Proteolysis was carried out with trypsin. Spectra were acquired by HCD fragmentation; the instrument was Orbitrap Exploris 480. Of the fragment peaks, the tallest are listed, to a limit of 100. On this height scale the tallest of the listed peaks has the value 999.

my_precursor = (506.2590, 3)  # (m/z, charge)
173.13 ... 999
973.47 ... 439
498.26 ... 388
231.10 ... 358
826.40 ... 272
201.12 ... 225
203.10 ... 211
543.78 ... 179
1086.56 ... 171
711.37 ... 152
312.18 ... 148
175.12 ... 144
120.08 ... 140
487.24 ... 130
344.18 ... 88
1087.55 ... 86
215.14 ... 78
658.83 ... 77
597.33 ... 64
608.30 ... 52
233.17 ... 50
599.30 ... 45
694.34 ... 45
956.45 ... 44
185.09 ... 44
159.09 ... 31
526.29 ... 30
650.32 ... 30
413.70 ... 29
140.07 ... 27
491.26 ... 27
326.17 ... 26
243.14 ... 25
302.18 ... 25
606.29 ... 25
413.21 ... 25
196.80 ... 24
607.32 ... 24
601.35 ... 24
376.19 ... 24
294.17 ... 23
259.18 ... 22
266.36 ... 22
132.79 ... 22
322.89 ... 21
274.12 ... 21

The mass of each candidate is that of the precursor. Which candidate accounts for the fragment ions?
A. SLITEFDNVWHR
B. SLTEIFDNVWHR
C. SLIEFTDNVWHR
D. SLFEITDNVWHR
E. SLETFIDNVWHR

(B)

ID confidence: 0.99
Assignments:
| m/z | ion |
|---|---|
| 120.08 | imm(F) |
| 159.09 | imm(W) |
| 173.13 | a2 |
| 175.12 | y1 |
| 201.12 | b2 |
| 203.10 | int. TE-CO |
| 215.14 | int. LT |
| 231.10 | int. TE |
| 243.14 | int. EI |
| 294.17 | y2-H2O |
| 302.18 | b3 |
| 312.18 | y2 |
| 326.17 | int. LTE-H2O |
| 344.18 | int. LTE |
| 376.19 | int. IFD |
| 413.21 | b4-H2O |
| 413.70 | y6^2 |
| 487.24 | y7^2 |
| 498.26 | y3 |
| 526.29 | b5-H2O |
| 543.78 | y8^2 |
| 597.33 | y4 |
| 599.30 | y9-H2O^2 |
| 608.30 | y9^2 |
| 658.83 | y10^2 |
| 694.34 | y5-NH3 |
| 711.37 | y5 |
| 826.40 | y6 |
| 956.45 | y7-NH3 |
| 973.47 | y7 |
| 1086.56 | y8 |